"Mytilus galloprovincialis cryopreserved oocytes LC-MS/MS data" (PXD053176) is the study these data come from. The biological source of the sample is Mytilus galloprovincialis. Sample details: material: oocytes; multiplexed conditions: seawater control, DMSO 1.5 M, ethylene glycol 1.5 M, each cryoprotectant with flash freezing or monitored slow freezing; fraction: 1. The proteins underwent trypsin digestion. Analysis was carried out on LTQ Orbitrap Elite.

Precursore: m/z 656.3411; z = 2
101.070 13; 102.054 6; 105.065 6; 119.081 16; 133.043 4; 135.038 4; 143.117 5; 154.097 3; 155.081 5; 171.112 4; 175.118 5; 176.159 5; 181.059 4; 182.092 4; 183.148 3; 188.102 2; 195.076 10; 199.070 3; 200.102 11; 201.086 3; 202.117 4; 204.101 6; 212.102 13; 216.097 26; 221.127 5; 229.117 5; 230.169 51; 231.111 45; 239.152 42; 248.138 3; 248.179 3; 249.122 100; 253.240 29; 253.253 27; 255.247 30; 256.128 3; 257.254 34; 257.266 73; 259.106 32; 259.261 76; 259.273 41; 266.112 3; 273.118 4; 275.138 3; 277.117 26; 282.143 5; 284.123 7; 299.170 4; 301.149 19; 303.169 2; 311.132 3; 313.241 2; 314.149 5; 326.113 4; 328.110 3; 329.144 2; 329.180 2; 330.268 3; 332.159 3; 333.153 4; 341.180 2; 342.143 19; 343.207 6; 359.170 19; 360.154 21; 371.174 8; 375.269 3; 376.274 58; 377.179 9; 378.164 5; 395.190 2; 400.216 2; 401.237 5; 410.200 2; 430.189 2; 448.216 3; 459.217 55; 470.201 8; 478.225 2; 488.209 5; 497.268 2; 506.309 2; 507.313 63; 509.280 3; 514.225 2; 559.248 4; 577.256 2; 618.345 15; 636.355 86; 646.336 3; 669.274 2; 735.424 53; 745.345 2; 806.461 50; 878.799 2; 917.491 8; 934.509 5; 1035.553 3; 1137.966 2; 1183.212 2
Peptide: EFTQAVEMK[TMT6plex] - 0.99
Mods: a TMT 6/10/11-plex tag on K9 | Calculated monoisotopic mass: 1310.6743 Da | Error: -5.1 ppm | Bonds covered: 7 of 8 | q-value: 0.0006 | Organism: Mytilus galloprovincialis
Assigned peaks: immonium Q (101.070) | a1 (102.054) | whole tag (230.169) | a2 (249.122) | b2-H2O (259.106) | b2 (277.117) | internal QAV (299.170) | internal TQA (301.149) | internal FTQ-H2O (359.170) | b3-H2O (360.154) | y1 (376.274) | internal FTQ (377.179) | b3 (378.164) | internal TQAV (400.216) | internal FTQA (448.216) | b4-H2O (488.209) | y2 (507.313) | y7-H2O^2 (509.280) | b5-H2O (559.248) | b5 (577.256) | y3-H2O (618.345) | y3 (636.355) | y4 (735.424) | y5 (806.461) | y6-NH3 (917.491) | y6 (934.509)